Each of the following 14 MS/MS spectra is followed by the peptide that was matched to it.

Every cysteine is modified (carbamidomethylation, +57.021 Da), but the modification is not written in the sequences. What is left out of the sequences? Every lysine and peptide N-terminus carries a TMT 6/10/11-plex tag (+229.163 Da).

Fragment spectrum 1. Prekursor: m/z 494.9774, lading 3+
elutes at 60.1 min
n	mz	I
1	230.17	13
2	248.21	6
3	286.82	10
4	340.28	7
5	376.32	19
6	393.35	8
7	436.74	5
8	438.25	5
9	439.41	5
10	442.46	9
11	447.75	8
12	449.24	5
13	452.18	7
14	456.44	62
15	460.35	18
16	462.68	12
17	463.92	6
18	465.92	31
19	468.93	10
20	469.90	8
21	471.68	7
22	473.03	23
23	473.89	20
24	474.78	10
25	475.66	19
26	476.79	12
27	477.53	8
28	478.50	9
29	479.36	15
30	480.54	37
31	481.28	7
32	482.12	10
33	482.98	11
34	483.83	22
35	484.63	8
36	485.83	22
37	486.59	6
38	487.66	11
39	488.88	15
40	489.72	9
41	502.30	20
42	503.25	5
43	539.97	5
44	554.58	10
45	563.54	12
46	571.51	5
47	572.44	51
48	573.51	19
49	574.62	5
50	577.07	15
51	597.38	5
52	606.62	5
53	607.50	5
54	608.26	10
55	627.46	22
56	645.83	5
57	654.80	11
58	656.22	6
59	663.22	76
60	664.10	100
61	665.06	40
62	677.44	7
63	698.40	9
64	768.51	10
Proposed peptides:
#1 TGNPVGRPVK (0.99)
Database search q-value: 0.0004
Assigned peaks: 376.32 -> y1, 393.35 -> y5(2+), 456.44 -> b7(2+), 502.30 -> b3, 503.25 -> b3 M+1, 554.58 -> b9(2+), 572.44 -> y3, 573.51 -> y3 M+1, 577.07 -> y9(2+), 698.40 -> b5

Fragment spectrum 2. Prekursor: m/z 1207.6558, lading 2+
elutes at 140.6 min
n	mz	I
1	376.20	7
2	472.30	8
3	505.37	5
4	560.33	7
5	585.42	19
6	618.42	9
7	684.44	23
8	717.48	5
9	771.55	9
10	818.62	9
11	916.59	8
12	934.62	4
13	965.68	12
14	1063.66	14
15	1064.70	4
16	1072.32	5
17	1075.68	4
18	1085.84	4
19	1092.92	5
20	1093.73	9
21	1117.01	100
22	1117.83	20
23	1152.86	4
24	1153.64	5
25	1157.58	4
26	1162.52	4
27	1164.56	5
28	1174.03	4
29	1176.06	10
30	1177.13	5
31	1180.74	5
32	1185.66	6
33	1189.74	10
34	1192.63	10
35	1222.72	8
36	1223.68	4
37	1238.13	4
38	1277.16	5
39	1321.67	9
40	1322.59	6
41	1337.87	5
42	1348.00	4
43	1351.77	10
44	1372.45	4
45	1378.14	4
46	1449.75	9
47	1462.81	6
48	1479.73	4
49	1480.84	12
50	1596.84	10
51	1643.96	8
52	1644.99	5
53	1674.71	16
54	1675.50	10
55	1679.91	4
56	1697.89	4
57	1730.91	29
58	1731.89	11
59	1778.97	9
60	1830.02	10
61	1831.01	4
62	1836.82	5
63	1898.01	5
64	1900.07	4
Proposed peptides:
#1 ELLVSYEEEQFTVLEK (0.99)
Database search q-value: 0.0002
Assigned peaks: 376.20 -> y1, 472.30 -> b2, 505.37 -> y2, 585.42 -> b3, 618.42 -> y3, 684.44 -> b4, 717.48 -> y4, 771.55 -> b5, 818.62 -> y5, 916.59 -> b6-H2O, 934.62 -> b6, 965.68 -> y6, 1063.66 -> b7, 1064.70 -> b7 M+1, 1075.68 -> y7-H2O, 1093.73 -> y7, 1192.63 -> b8, 1222.72 -> y8, 1223.68 -> y8 M+1, 1321.67 -> b9, 1322.59 -> b9 M+1, 1351.77 -> y9, 1449.75 -> b10, 1462.81 -> y10-H2O, 1480.84 -> y10, 1596.84 -> b11, 1643.96 -> y11, 1644.99 -> y11 M+1, 1679.91 -> b12-H2O, 1697.89 -> b12, 1730.91 -> y12, 1731.89 -> y12 M+1, 1778.97 -> b13-H2O, 1830.02 -> y13, 1831.01 -> y13 M+1

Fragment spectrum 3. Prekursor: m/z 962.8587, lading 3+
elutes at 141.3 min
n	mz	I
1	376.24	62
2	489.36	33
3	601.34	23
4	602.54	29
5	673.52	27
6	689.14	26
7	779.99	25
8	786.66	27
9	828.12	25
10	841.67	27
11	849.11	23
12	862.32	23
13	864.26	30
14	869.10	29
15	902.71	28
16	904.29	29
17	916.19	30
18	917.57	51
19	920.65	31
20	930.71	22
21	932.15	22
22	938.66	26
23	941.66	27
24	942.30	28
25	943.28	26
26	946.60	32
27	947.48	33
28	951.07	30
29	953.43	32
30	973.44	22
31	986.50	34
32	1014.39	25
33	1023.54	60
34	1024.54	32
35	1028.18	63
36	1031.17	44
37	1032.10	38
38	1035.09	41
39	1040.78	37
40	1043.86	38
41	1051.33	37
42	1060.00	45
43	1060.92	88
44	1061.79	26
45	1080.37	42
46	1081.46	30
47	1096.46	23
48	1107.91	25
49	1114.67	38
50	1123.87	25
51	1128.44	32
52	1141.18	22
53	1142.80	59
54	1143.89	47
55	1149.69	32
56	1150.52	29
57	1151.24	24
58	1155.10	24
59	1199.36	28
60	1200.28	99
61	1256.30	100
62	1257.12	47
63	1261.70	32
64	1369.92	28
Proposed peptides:
#1 NEGAPAVQGTDVEAFQQELALLK (0.90)
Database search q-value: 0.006
Assigned peaks: 376.24 -> y1, 489.36 -> y2, 601.34 -> b4, 602.54 -> y3, 673.52 -> y4, 786.66 -> y5, 917.57 -> y14(2+), 986.50 -> b17(2+), 1043.86 -> y7, 1051.33 -> b18(2+), 1060.00 -> y17(2+), 1107.91 -> b19(2+), 1256.30 -> b22(2+)

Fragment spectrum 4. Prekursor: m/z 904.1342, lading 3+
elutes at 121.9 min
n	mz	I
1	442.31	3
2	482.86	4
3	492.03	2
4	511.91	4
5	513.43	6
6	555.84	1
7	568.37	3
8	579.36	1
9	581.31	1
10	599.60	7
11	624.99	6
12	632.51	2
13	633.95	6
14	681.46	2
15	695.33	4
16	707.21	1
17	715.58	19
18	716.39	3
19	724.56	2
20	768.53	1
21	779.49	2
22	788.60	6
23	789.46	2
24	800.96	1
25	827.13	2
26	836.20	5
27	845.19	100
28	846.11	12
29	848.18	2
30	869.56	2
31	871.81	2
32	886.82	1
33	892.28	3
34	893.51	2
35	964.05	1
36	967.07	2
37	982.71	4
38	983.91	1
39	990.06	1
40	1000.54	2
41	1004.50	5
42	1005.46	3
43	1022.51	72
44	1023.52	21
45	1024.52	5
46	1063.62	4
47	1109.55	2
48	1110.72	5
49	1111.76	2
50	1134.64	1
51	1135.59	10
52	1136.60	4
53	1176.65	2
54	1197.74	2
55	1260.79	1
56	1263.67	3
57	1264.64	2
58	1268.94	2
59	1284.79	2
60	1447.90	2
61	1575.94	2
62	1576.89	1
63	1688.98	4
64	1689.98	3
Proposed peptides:
#1 VLAPASTLQSSYQIPTENSM(+15.99)TAR (0.99)
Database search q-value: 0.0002
Assigned peaks: 442.31 -> b2, 511.91 -> y9(2+), 513.43 -> b3, 568.37 -> y10(2+), 633.95 -> b11-H2O(2+), 695.33 -> y6, 715.58 -> b12-H2O(2+), 724.56 -> b12(2+), 768.53 -> b6, 788.60 -> b13(2+), 836.20 -> b14-H2O(2+), 845.19 -> b14(2+), 982.71 -> b8, 983.91 -> b8 M+1, 1004.50 -> y9-H2O, 1022.51 -> y9, 1023.52 -> y9 M+1, 1110.72 -> b9, 1111.76 -> b9 M+1, 1135.59 -> y10, 1136.60 -> y10 M+1, 1263.67 -> y11, 1264.64 -> y11 M+1, 1268.94 -> b22(2+), 1284.79 -> b11, 1447.90 -> b12, 1575.94 -> b13, 1576.89 -> b13 M+1, 1688.98 -> b14, 1689.98 -> b14 M+1

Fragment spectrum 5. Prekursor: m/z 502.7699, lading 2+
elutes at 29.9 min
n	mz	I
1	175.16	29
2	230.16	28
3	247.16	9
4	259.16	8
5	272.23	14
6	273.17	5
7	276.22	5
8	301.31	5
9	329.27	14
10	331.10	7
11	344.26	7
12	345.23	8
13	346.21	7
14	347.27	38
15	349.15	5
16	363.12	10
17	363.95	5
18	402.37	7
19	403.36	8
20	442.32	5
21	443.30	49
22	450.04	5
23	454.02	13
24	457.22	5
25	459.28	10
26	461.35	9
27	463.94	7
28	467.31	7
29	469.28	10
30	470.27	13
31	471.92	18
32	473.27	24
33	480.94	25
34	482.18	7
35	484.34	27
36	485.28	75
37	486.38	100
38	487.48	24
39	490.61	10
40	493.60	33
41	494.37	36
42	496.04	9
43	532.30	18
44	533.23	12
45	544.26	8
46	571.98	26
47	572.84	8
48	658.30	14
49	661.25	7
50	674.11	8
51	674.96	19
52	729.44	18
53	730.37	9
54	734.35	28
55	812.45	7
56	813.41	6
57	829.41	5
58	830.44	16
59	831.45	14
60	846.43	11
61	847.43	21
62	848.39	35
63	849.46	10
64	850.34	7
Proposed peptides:
#1 NEANATR (0.99)
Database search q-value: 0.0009
Assigned peaks: 175.16 -> y1, 259.16 -> y2-NH3, 276.22 -> y2, 344.26 -> b1, 347.27 -> y3, 461.35 -> y4, 473.27 -> b2, 493.60 -> parent-H2O(2+), 532.30 -> y5, 544.26 -> b3, 658.30 -> b4, 729.44 -> b5, 730.37 -> b5 M+1, 812.45 -> b6-H2O, 830.44 -> b6

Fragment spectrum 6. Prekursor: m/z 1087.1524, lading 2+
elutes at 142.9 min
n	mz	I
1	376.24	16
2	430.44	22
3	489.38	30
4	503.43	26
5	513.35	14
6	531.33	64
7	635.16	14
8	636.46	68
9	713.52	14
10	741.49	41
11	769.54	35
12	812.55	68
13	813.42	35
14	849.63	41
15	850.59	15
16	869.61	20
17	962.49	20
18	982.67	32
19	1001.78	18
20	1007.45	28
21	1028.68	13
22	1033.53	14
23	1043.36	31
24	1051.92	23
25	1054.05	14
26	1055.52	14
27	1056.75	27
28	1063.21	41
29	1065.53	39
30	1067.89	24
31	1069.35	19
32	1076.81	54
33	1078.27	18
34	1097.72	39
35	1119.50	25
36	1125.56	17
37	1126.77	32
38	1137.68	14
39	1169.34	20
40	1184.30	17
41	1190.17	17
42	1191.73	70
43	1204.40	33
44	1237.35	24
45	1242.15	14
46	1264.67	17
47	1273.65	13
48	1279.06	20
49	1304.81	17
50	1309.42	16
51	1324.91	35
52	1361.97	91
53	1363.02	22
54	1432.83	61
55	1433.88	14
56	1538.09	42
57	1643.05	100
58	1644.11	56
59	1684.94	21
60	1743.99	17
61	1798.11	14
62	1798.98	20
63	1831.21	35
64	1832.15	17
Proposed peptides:
#1 LSTPIAGLDNINVFLK (0.99)
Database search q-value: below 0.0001
Assigned peaks: 376.24 -> y1, 430.44 -> b2, 489.38 -> y2, 503.43 -> a3, 513.35 -> b3-H2O, 531.33 -> b3, 636.46 -> y3, 713.52 -> a5, 741.49 -> b5, 812.55 -> b6, 813.42 -> b6 M+1, 849.63 -> y5, 850.59 -> y5 M+1, 869.61 -> b7, 982.67 -> b8, 1076.81 -> y7, 1078.27 -> parent-H2O(2+), 1097.72 -> b9, 1191.73 -> y8, 1304.81 -> y9, 1324.91 -> b11, 1361.97 -> y10, 1363.02 -> y10 M+1, 1432.83 -> y11, 1433.88 -> y11 M+1, 1538.09 -> b13, 1643.05 -> y13, 1644.11 -> y13 M+1, 1684.94 -> b14, 1743.99 -> y14, 1798.11 -> b15, 1798.98 -> b15 M+1, 1831.21 -> y15, 1832.15 -> y15 M+1

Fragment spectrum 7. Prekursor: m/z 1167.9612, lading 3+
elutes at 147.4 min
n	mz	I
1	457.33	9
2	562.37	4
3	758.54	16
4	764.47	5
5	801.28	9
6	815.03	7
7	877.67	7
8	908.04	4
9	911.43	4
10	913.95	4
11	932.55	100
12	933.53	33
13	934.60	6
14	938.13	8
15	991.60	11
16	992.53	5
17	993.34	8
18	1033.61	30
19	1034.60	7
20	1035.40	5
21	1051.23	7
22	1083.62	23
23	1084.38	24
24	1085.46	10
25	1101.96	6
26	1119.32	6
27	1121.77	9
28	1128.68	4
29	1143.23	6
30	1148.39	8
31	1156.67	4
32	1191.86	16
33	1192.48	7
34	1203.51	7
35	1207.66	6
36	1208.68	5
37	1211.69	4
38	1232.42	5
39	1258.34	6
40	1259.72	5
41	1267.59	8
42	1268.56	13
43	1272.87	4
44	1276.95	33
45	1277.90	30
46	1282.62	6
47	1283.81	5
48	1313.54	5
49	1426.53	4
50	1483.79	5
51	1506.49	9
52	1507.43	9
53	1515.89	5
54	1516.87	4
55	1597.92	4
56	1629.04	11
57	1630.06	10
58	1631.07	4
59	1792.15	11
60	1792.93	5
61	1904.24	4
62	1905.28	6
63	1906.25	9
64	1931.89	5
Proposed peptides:
#1 VAGPPILNPIANEIYLNFESSTPCLADK (0.99)
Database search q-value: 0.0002
Assigned peaks: 457.33 -> b3, 562.37 -> y3, 758.54 -> b13(2+), 764.47 -> b6, 815.03 -> b14(2+), 877.67 -> b7, 932.55 -> y6, 933.53 -> y6 M+1, 991.60 -> b8, 992.53 -> b8 M+1, 1033.61 -> y7, 1034.60 -> y7 M+1, 1083.62 -> b18(2+), 1148.39 -> b19(2+), 1191.86 -> b20(2+), 1272.87 -> b11, 1276.95 -> b22-H2O(2+), 1426.53 -> y23(2+), 1483.79 -> y11, 1506.49 -> b26(2+), 1515.89 -> b13, 1516.87 -> b13 M+1, 1597.92 -> y12, 1629.04 -> b14, 1630.06 -> b14 M+1, 1792.15 -> b15, 1905.28 -> b16

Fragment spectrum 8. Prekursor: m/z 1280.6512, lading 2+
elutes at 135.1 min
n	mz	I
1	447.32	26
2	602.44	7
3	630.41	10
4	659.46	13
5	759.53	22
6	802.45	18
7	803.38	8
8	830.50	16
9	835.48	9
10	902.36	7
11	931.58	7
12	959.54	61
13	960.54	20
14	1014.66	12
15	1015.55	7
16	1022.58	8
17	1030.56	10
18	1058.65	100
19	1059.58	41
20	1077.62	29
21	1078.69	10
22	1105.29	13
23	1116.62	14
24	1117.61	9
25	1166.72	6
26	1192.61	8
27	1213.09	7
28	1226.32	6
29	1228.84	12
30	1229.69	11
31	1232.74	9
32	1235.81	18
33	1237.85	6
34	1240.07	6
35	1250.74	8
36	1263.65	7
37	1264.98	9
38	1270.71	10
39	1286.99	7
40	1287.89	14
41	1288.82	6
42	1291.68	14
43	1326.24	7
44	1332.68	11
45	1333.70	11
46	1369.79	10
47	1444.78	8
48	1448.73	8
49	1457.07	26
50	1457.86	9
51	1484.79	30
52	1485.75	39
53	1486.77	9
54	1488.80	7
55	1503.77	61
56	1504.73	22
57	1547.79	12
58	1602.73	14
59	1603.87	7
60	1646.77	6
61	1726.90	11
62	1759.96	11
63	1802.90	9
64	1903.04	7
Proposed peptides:
#1 ENLTDLVVDTDTLGESTQPQR (0.90)
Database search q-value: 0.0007
Assigned peaks: 659.46 -> a4, 802.45 -> b5, 803.38 -> b5 M+1, 902.36 -> y8, 1014.66 -> b7, 1116.62 -> y10, 1117.61 -> y10 M+1, 1228.84 -> b9, 1229.69 -> b9 M+1, 1332.68 -> y12, 1333.70 -> y12 M+1, 1444.78 -> b11

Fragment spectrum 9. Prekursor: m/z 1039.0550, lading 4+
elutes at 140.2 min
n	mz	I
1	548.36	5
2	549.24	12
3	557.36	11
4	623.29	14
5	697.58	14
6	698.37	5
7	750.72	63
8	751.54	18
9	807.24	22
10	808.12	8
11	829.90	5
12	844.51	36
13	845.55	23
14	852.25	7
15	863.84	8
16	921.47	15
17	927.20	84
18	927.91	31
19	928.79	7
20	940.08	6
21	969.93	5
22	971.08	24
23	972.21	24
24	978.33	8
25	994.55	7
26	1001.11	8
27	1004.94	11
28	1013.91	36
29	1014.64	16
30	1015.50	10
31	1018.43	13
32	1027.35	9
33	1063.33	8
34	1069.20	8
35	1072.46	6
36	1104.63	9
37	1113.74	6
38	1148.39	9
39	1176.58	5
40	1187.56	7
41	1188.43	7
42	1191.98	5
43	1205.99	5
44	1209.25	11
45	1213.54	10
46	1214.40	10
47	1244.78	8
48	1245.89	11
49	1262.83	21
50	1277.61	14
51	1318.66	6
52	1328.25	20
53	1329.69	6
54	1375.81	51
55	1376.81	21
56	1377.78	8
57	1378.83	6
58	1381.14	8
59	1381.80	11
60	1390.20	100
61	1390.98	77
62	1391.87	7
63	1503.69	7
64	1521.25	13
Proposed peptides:
#1 LPSVAFPTAMMPQQDGQVAQTILPAYHPFPASVGK (0.90)
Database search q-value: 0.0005
Assigned peaks: 697.58 -> b5, 750.72 -> y12(2+), 807.24 -> y13(2+), 844.51 -> b6, 845.55 -> b6 M+1, 863.84 -> y14(2+), 927.20 -> y24(3+), 978.33 -> y16(2+), 1013.91 -> y17(2+), 1063.33 -> y18(2+), 1113.74 -> b9, 1213.54 -> y21(2+), 1244.78 -> b10, 1277.61 -> y22(2+), 1318.66 -> b23-H2O(2+), 1375.81 -> b11, 1376.81 -> b11 M+1, 1390.20 -> y24(2+), 1521.25 -> y26(2+)

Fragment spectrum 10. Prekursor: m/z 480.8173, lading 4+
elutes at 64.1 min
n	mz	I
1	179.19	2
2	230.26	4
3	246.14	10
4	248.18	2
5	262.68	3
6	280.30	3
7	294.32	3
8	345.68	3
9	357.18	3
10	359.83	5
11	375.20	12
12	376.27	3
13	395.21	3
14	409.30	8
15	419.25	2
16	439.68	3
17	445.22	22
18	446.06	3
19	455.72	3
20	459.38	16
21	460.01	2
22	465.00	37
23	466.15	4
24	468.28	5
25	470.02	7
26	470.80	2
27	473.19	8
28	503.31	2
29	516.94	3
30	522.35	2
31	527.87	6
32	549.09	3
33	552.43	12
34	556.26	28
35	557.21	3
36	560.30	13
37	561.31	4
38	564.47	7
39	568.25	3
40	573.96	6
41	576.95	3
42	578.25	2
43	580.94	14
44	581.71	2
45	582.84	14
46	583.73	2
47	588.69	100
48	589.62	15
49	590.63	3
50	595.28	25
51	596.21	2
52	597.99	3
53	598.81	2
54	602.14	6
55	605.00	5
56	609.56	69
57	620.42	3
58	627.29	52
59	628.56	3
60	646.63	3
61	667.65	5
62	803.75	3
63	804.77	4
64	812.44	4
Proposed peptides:
#1 KMVATTKPK (0.90)
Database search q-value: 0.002
Assigned peaks: 409.30 -> b3(2+), 445.22 -> b4(2+) or y8(3+), 473.19 -> y2, 516.94 -> y5(2+), 552.43 -> y6(2+)

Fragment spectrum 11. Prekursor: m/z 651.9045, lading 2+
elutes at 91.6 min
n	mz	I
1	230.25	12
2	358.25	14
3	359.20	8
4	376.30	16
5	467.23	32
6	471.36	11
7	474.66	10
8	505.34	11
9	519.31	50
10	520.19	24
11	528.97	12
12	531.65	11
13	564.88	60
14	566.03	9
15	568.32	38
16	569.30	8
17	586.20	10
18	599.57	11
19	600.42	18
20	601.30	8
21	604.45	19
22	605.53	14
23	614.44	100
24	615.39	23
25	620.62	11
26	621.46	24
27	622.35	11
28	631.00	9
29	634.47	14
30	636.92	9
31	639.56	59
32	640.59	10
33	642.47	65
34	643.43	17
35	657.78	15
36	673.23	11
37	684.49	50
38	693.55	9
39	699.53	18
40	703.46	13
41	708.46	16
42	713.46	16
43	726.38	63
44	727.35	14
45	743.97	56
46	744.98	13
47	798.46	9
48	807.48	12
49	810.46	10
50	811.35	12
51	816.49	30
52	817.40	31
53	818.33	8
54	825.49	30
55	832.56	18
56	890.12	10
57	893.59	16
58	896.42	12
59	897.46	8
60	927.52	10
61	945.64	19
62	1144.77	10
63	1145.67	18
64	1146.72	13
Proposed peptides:
#1 QIEVVEK (0.99)
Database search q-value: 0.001
Assigned peaks: 358.25 -> b1, 376.30 -> y1, 471.36 -> b2, 505.34 -> y2, 600.42 -> b3, 601.30 -> b3 M+1, 604.45 -> y3, 642.47 -> parent-H2O(2+), 699.53 -> b4, 703.46 -> y4, 798.46 -> b5, 832.56 -> y5, 927.52 -> b6, 945.64 -> y6

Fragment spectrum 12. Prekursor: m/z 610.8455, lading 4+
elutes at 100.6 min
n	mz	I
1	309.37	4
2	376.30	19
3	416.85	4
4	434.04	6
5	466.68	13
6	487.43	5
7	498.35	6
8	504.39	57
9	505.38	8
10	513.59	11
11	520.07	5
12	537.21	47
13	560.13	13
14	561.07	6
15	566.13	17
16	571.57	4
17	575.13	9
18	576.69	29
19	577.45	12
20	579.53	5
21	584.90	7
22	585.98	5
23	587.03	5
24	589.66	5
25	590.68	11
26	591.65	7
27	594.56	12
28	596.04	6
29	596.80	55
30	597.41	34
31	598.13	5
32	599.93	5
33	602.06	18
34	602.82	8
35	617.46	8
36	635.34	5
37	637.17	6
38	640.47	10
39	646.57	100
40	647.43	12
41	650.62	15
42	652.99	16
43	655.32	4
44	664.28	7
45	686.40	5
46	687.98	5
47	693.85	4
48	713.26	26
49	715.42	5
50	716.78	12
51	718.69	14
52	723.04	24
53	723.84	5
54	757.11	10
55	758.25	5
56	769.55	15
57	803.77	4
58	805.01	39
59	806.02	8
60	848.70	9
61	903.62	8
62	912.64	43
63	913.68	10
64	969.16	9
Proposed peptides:
#1 EQLSSANHSLQLASQIQK (0.99)
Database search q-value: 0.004
Assigned peaks: 376.30 -> y1, 416.85 -> y5(2+), 504.39 -> y2, 505.38 -> y2 M+1, 617.46 -> y3, 713.26 -> b11(2+), 769.55 -> b12(2+), 805.01 -> b13(2+), 848.70 -> b14(2+), 903.62 -> y6, 912.64 -> b15(2+)

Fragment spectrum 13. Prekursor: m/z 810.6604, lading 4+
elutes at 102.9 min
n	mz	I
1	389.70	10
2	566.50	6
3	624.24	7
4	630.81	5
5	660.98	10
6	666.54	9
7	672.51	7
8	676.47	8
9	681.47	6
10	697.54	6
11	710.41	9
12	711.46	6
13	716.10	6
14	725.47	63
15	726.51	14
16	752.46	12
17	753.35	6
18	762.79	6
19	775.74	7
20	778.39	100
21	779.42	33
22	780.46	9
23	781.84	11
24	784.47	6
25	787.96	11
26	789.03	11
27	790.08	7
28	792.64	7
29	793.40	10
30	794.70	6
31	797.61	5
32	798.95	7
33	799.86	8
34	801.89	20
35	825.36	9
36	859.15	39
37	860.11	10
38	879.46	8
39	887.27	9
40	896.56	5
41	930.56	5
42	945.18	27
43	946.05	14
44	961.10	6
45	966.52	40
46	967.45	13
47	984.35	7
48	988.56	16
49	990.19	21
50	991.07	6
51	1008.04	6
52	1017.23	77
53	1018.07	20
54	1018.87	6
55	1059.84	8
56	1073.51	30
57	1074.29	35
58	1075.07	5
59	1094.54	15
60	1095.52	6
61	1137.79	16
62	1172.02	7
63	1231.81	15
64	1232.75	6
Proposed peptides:
#1 QSPPLPGREEEPGLGDSGIQSTPGSGHAPR (0.99)
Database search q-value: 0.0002
Assigned peaks: 389.70 -> y8(2+), 624.24 -> y6, 660.98 -> b10(2+), 676.47 -> y14(2+), 681.47 -> y7, 725.47 -> b11(2+), 752.46 -> b5, 753.35 -> b5 M+1, 778.39 -> y8, 779.42 -> y8 M+1, 859.15 -> b14(2+), 879.46 -> y9, 945.18 -> b16(2+), 966.52 -> y10, 967.45 -> y10 M+1, 988.56 -> b17(2+), 1017.23 -> b18(2+), 1073.51 -> b19(2+), 1094.54 -> y11, 1095.52 -> y11 M+1, 1137.79 -> b20(2+), 1231.81 -> b22(2+)

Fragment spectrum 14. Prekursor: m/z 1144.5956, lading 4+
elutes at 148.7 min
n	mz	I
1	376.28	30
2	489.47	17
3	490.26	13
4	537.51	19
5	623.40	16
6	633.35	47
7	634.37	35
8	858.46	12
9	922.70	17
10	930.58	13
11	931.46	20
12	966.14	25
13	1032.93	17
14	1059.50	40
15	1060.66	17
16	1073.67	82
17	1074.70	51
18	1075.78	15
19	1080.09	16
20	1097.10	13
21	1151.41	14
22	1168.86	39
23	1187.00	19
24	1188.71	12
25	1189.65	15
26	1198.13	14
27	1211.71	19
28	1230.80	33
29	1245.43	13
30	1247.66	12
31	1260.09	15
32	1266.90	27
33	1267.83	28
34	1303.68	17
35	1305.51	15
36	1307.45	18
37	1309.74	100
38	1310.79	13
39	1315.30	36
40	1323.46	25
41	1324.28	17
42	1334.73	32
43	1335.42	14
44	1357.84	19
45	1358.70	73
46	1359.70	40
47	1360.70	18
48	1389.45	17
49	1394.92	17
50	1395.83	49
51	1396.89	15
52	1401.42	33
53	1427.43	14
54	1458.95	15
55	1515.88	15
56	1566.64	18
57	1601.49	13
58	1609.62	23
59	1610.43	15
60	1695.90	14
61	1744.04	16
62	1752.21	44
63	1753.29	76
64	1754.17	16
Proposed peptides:
#1 NNIEMVEEGISTCENLQDLLLSSNSLQQLPETIGSLK (0.90)
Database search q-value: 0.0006
Assigned peaks: 376.28 -> y1, 489.47 -> y2, 537.51 -> y8(2+), 623.40 -> b9(2+), 633.35 -> y4, 922.70 -> y15(2+), 930.58 -> b6, 966.14 -> y16(2+), 1059.50 -> b7, 1060.66 -> b7 M+1, 1073.67 -> y8, 1074.70 -> y8 M+1, 1188.71 -> b8, 1266.90 -> b20(2+), 1323.46 -> b21(2+), 1357.84 -> b22-H2O(2+), 1358.70 -> b10, 1359.70 -> b10 M+1, 1401.42 -> b23-H2O(2+), 1609.62 -> y27(2+), 1752.21 -> b29(2+)

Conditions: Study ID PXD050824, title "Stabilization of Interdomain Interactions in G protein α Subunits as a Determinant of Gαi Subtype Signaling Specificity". Sampled organism(s): Homo sapiens. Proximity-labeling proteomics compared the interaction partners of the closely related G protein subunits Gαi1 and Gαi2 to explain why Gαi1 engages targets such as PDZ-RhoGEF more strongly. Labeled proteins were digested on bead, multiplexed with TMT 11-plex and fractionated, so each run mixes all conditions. Cleavage enzyme: trypsin. Acquired on Orbitrap Fusion with CID. The fragment scans are low resolution (about ±0.5 m/z).